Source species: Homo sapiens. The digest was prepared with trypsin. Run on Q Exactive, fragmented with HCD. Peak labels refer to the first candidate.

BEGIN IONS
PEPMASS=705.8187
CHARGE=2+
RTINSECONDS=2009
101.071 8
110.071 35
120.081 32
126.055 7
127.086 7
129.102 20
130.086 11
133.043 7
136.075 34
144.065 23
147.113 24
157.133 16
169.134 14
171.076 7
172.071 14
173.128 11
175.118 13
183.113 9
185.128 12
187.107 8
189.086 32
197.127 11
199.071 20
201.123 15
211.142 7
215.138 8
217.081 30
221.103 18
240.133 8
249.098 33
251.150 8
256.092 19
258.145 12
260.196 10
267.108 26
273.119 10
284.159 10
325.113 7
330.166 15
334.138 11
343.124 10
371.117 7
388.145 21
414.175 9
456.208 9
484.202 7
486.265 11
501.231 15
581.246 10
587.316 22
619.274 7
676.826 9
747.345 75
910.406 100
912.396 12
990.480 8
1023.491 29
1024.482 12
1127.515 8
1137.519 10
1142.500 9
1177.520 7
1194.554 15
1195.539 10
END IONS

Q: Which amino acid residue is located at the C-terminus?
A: Aspartate, written D.

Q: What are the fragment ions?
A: 910.406 [y7], 747.345 [y6], 136.075 [Imm-Y], 189.086 [a2], 217.081 [b2], 1023.491 [y8], 587.316 [y5], 388.145 [b4], 199.071 [b2-H2O], 256.092 [b3-H2O], 501.231 [b5], 1194.554 [y10], 330.166 [y3], 172.071 [int GN], 169.134 [int PV-CO], 197.127 [int PV], 486.265 [y4], 273.119 [int TGN], 581.246 [b10-NH3²⁺], 371.117 [b4-NH3], 1177.520 [y10-NH3], 133.043 [Imm-C(cam)], 484.202 [b5-NH3]

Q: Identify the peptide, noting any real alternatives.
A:
  DTGNLYC(cam)TRPVD (prob. 99%)

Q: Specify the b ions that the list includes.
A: b2, b4 and b5.

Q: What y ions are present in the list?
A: y3, y4, y5, y6, y7, y8 and y10.